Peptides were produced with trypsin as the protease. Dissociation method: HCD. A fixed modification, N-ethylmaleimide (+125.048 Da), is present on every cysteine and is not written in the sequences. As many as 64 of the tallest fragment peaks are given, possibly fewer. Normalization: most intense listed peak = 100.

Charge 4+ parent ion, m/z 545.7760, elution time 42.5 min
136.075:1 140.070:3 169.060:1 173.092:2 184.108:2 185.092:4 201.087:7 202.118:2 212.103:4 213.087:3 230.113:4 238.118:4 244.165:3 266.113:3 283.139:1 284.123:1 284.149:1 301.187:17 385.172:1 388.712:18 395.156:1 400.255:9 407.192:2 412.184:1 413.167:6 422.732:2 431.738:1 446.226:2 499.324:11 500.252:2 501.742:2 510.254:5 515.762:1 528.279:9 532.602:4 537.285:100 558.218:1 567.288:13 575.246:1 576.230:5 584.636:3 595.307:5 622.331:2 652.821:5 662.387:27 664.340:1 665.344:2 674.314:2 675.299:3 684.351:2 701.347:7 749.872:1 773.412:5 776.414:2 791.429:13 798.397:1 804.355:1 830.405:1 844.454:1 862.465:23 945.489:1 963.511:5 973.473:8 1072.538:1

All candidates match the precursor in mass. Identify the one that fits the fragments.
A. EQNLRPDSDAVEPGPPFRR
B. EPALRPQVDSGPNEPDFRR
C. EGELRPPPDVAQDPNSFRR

Select C (EGELRPPPDVAQDPNSFRR). The matched b and y ions number 2 for A, 2 for B and 15 for C.

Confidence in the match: 0.99
Assignments:
b2-H2O+: 169.060
b5-H2O++: 284.149
y6++: 388.712
internal PPPD: 407.192
internal AQDP: 412.184
y7++: 446.226
y13+++: 500.252
y8-NH3++: 501.742
y8++: 510.254
y14+++: 532.602
b5-H2O+: 567.288
y15+++: 584.636
y10++: 595.307
y16+++: 622.331
y11++: 652.821
b6-H2O+: 664.340
y17+++: 665.344
y18+++: 684.351
y12++: 701.347
y13++: 749.872
y6+: 776.414
y14++: 798.397
b9-H2O+: 973.473
b10-H2O+: 1072.538